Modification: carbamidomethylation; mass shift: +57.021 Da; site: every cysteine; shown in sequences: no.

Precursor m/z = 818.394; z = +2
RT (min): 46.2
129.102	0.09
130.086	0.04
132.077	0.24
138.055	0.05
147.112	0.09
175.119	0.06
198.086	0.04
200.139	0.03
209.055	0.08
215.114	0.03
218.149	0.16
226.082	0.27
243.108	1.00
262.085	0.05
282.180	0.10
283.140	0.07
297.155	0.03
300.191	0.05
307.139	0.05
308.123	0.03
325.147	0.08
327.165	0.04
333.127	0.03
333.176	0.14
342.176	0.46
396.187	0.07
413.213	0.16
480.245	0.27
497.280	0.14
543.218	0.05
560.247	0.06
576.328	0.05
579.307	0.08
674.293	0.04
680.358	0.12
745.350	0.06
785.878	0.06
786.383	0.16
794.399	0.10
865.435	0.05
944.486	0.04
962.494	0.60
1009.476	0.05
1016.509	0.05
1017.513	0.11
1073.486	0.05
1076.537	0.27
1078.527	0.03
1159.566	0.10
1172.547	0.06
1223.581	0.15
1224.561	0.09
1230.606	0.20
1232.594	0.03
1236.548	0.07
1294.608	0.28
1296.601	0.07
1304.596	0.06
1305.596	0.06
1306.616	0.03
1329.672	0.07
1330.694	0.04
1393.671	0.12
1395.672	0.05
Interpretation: NQVAM[Oxidation]NPANTVFDAK
Confidence: 99%
Modified residues: oxidation on M5
Calculated monoisotopic mass: 1634.7723 Da
Bonds covered: 13 of 14
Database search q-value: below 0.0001
Neutral mass: 1634.773 Da
Stretches of unproven order: N1-Q2
Fragment matches:
129.102	0.09 y1-H2O
130.086	0.04 y1-NH3
132.077	0.24 ?
138.055	0.05 ?
147.112	0.09 y1
175.119	0.06 ?
198.086	0.04 ?
200.139	0.03 y2-H2O
209.055	0.08 ?
215.114	0.03 a2
218.149	0.16 y2
226.082	0.27 b2-NH3
243.108	1.00 b2
262.085	0.05 internal M[Oxidation]N
282.180	0.10 ?
283.140	0.07 internal NPA
297.155	0.03 ?
300.191	0.05 ?
307.139	0.05 ?
308.123	0.03 ?
325.147	0.08 b3-NH3
327.165	0.04 ?
333.127	0.03 ?
333.176	0.14 y3
342.176	0.46 b3
396.187	0.07 b4-NH3
413.213	0.16 b4
480.245	0.27 y4
497.280	0.14 ?
543.218	0.05 b5-NH3
560.247	0.06 b5
576.328	0.05 ?
579.307	0.08 y5
674.293	0.04 b6
680.358	0.12 y6
745.350	0.06 ?
785.878	0.06 ?
786.383	0.16 ?
794.399	0.10 y7
865.435	0.05 y8
944.486	0.04 y9-H2O
962.494	0.60 y9
1009.476	0.05 ?
1016.509	0.05 ?
1017.513	0.11 ?
1073.486	0.05 ?
1076.537	0.27 y10
1078.527	0.03 ?
1159.566	0.10 y11-CH4SO
1172.547	0.06 ?
1223.581	0.15 y11
1224.561	0.09 ?
1230.606	0.20 y12-CH4SO
1232.594	0.03 ?
1236.548	0.07 ?
1294.608	0.28 y12
1296.601	0.07 ?
1304.596	0.06 ?
1305.596	0.06 ?
1306.616	0.03 ?
1329.672	0.07 y13-CH4SO
1330.694	0.04 ?
1393.671	0.12 y13
1395.672	0.05 ?

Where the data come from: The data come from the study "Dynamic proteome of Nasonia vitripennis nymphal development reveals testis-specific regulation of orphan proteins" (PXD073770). Sampled organism(s): Nasonia vitripennis. The protease here was trypsin. Spectrometer: Q Exactive HF.